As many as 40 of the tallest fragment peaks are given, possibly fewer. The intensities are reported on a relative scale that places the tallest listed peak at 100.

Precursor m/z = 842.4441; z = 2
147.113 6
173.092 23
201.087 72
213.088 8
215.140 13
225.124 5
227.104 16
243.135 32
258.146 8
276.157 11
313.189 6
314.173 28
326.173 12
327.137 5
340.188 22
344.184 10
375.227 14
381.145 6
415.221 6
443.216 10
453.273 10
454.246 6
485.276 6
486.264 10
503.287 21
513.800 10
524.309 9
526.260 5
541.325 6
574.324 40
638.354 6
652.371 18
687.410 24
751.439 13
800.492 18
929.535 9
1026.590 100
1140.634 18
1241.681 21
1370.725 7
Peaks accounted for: 147.11 y1 +K; 276.16 y2 +E; 375.23 y3 +V; 503.29 y4 +Q; 574.32 y5 +A; 687.41 y6 +L; 800.49 y7 +L; 929.54 y8 +E; 1026.59 y9 +P; 513.80 y9 2+; 1140.63 y10 +N; 1241.68 y11 +T; 1370.73 y12 +E; 201.09 b2 +AE; 314.17 b3 +L; 443.22 b4 +E; 258.15 y2-H2O; 485.28 y4-H2O; 486.26 y4-NH3; 173.09 a2; 415.22 a4; 215.14 int EL-CO; 225.12 int EL-H2O; 227.10 int PE; 243.14 int EL; 313.19 int LAQ; 326.17 int LET-H2O; 340.19 int PEL; 344.18 int LET; 453.27 int PELL; 524.31 int PELLA; 652.37 int PELLAQ
Interpretation: AELETNPELLAQVEK, probability 99%
PTMs: none
Calculated mass: 1682.8727 Da
Mass error: +0.6 ppm
Explained intensity: 92%
Cleavages seen: 13 of 14
Source protein: Protein RecA (recA, D5RFS4)
Precursor neutral mass: 1682.874 Da

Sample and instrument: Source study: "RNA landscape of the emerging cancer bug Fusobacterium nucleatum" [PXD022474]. The origin of the sample is Fusobacterium nucleatum subsp. nucleatum ATCC 23726. For digestion, trypsin was used. The instrument was Orbitrap Fusion, and the fragmentation method was HCD.